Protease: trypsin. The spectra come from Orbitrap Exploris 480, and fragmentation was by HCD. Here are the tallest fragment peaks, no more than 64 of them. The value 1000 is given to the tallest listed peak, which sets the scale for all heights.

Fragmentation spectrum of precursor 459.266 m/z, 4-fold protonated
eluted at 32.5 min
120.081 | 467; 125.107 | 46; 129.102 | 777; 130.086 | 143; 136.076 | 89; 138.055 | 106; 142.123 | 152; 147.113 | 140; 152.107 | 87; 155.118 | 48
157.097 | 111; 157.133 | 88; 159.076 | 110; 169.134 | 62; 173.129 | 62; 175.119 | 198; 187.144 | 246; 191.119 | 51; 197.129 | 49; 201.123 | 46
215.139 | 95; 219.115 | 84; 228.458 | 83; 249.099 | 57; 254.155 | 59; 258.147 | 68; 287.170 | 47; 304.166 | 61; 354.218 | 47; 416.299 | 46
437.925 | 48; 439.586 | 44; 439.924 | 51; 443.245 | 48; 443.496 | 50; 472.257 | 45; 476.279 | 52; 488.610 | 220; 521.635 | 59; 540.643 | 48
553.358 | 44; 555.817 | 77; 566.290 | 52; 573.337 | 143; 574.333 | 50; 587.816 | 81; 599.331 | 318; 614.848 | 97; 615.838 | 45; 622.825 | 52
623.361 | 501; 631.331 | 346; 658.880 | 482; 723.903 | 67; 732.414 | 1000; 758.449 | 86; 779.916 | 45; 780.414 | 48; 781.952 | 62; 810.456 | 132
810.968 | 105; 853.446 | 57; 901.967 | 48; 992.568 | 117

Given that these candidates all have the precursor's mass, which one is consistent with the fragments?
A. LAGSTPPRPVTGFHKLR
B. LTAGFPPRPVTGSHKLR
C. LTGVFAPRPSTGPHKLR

Option C. Matched b and y ions: 4 for A, 7 for B and 16 for C.

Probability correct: 99%
Peak assignments: y1+ = 175.119; y3+ = 416.299; y4+ = 553.358; y6++ = 354.218; y9+ = 992.568; y11++ = 623.361; y12++ = 658.880; y12+++ = 439.586; y13++ = 732.414; y13+++ = 488.610; y14++ = 781.952; y14+++ = 521.635; y15++ = 810.456; y15+++ = 540.643; y16+++ = 574.333; b2+ = 215.139; y11-NH3++ = 614.848; y13-NH3++ = 723.903; b2-H2O+ = 197.129; a2+ = 187.144; int. GV-CO = 129.102; int. GV = 157.097; int. TG = 159.076; int. TGV = 258.147; int. GVF = 304.166; immonium F = 120.081; y12+++ 13C = 439.924